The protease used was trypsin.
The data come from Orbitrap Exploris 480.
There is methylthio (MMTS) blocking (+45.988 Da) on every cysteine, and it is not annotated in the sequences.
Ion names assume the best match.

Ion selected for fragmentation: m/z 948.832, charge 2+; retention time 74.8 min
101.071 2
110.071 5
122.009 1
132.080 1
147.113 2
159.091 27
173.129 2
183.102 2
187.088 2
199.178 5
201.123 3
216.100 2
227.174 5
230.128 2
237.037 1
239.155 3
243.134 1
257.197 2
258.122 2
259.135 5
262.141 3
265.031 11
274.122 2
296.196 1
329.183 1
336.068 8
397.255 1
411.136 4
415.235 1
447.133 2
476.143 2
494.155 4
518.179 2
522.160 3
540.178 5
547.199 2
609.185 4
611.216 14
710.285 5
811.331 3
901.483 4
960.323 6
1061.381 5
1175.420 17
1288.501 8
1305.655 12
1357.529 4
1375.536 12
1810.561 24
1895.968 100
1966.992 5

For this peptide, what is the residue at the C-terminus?
Lysine [K].

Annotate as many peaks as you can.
{"a1": 122.009, "y1": 147.113, "W immonium": 159.091, "internal-SI-CO": 173.129, "internal-SI": 201.123, "internal-NT": 216.100, "internal-AW-CO": 230.128, "a2": 237.037, "internal-AW": 258.122, "y2": 262.141, "b2": 265.031, "internal-INT": 329.183, "b3": 336.068, "y3": 411.136, "y4": 540.178, "b5": 609.185, "y5": 611.216, "y6": 710.285, "y7": 811.331, "y8": 960.323, "y9": 1061.381, "y10": 1175.420, "y11": 1288.501, "y12": 1375.536}

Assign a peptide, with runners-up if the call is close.
1) CDAWSINTCTVAECDK 90%

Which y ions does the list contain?
y1, y2, y3, y4, y5, y6, y7, y8, y9, y10, y11 and y12.